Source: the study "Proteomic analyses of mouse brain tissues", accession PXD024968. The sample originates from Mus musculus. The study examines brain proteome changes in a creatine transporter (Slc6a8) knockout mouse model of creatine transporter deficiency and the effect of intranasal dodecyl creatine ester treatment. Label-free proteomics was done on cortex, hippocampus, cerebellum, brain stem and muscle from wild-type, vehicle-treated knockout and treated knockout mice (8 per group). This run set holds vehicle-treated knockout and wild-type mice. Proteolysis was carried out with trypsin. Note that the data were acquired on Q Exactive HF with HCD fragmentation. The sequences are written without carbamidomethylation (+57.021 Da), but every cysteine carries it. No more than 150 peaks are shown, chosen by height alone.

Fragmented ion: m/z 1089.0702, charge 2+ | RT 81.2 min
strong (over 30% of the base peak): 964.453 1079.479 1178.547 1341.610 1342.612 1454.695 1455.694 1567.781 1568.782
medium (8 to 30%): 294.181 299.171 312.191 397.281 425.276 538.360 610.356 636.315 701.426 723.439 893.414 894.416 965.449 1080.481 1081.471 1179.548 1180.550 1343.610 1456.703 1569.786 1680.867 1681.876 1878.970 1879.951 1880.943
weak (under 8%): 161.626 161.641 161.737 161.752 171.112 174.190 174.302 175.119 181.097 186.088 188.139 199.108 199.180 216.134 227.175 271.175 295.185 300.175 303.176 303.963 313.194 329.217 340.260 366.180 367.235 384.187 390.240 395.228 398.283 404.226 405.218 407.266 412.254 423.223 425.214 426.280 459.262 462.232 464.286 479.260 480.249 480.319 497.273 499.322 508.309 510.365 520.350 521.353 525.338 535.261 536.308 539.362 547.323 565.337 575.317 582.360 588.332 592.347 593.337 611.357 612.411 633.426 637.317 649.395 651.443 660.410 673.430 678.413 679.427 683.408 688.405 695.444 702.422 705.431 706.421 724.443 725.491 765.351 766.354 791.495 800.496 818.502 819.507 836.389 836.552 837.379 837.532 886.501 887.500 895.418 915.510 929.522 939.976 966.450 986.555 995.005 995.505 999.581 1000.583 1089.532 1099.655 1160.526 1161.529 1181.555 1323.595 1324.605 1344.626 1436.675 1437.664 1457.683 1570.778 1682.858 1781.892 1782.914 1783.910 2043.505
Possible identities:
- IGQPTLLLYVDAGAETMTQR | 0.99
PTMs: none | Elemental formula: C95H157N25O31S | Calculated monoisotopic mass: 2176.1198 Da | Error: +2.8 ppm | Bond coverage: 18 of 19 | Protein match: Adenylate kinase isoenzyme 1 (Ak1, Q9R0Y5) | Residues: 109-128 | Organism: Mus musculus | Neutral mass: 2176.126 Da | Stretches of unproven order: I1-G2
Peak assignments: b2 171.112, y1 175.119, int PT-H2O 181.097, int GQ 186.088, int PT 199.108, int LL-CO 199.180, int LL 227.175, a3 271.175, int PTL-H2O 294.181, int PTL-H2O M+1 295.185, b3 299.171, b3 M+1 300.175, y2 303.176, int PTL 312.191, int PTL M+1 313.194, int LLL 340.260, int GQPT 384.187, int LLY 390.240, y3 404.226, int PTLL 425.276, int PTLL M+1 426.280, b5-H2O 479.260, b5-NH3 480.249, b5 497.273, y4 535.261, int PTLLL 538.360, int PTLLL M+1 539.362, a6 582.360, b6-H2O 592.347, b6-NH3 593.337, b6 610.356, b6 M+1 611.357, y5 636.315, y5 M+1 637.317, a7 695.444, int PTLLLY 701.426, b7-H2O 705.431, b7-NH3 706.421, b7 723.439, b7 M+1 724.443, y6 765.351, y6 M+1 766.354, b8-H2O 818.502, b8-H2O M+1 819.507, y7 836.389, y8 893.414, y8 M+1 894.416, y8 M+2 895.418, y17++ 939.976, y9 964.453, y9 M+1 965.449, y9 M+2 966.450, y18-H2O++ 995.005, y18-NH3++ 995.505, b9 999.581, b9 M+1 1000.583, y10 1079.479, y10 M+1 1080.481, y11-H2O 1160.526, y11-H2O M+1 1161.529, y11 1178.547, y11 M+1 1179.548, y11 M+2 1180.550, y11 M+3 1181.555, y12-H2O 1323.595, y12-H2O M+1 1324.605, y12 1341.610, y12 M+1 1342.612, y12 M+2 1343.610, y13-H2O 1436.675, y13-NH3 1437.664, y13 1454.695, y13 M+1 1455.694, y13 M+2 1456.703, y14 1567.781, y14 M+1 1568.782, y14 M+2 1569.786, y14 M+3 1570.778, y15 1680.867, y15 M+1 1681.876, y16 1781.892, y17 1878.970